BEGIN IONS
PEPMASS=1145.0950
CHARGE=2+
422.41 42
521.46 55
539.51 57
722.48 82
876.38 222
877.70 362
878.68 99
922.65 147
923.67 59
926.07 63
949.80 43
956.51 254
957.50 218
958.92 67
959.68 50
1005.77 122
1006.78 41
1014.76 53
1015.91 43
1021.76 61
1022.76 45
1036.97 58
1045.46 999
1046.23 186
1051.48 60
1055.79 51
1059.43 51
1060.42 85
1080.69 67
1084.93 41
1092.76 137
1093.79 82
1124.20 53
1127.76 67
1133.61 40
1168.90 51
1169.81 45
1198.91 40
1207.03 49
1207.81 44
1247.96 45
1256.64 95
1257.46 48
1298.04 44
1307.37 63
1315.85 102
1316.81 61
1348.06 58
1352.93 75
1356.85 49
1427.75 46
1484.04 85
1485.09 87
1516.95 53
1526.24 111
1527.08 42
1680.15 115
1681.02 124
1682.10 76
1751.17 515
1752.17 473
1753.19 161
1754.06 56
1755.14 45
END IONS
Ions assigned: 422.41 -> b5-H2O; 521.46 -> b6-H2O; 539.51 -> b6; 876.38 -> y17++; 1005.77 -> y10; 1006.78 -> y10 isotope; 1045.46 -> y21++; 1084.93 -> b11; 1092.76 -> y11; 1093.79 -> y11 isotope; 1352.93 -> y13; 1484.04 -> y14; 1485.09 -> y14 isotope; 1527.08 -> b16; 1751.17 -> y17; 1752.17 -> y17 isotope
ID: TVPAAVPGIMFLSGGQSEVEATK
Match confidence: probable
Theoretical neutral mass: 2288.1722 Da | Error: +1.4 ppm | Intensity explained: 44% | Neutral mass: 2288.175 Da | Order not fixed by the main ion series: T1-V2, P3-V6, P7-I9, G14-Q16, S17-K23

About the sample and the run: Source species: Selaginella moellendorffii. Digestion: trypsin. MS/MS acquired on Orbitrap Fusion Lumos. Low-resolution MS/MS; allow 0.5 m/z on fragment masses.